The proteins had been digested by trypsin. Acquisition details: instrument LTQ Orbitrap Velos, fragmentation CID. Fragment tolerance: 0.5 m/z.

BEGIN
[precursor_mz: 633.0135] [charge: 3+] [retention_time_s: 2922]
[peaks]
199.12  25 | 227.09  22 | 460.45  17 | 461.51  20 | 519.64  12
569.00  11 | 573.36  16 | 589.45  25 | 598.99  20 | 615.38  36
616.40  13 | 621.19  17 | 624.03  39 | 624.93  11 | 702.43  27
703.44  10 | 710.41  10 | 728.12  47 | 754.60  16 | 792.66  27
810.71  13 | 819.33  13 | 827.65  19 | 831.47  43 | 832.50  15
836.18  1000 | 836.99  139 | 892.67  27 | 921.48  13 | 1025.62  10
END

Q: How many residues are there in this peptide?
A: It has 17 residues.

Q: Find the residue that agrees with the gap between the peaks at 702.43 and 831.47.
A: The peaks are 129.04 apart, matching glutamate (E) with residue mass 129.04.

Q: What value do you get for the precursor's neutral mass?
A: M = (m/z − 1.00728) × 3 = 1896.019 Da.

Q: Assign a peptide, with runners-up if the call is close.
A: LISENKPANVEEALEIK [very strong]

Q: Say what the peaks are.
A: y6 702.43 | y7 831.47 | y13^2 728.12 | y14^2 792.66 | y15^2 836.18 | y16^2 892.67 | b2 227.09 | a2 199.12 | y6 M+1 703.44 | y7 M+1 832.50

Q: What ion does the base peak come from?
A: The ion y15^2 accounts for m/z 836.18: the last 15 residues (SENKPANVEEALEIK), charge 2+.

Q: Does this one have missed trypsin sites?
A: No, none.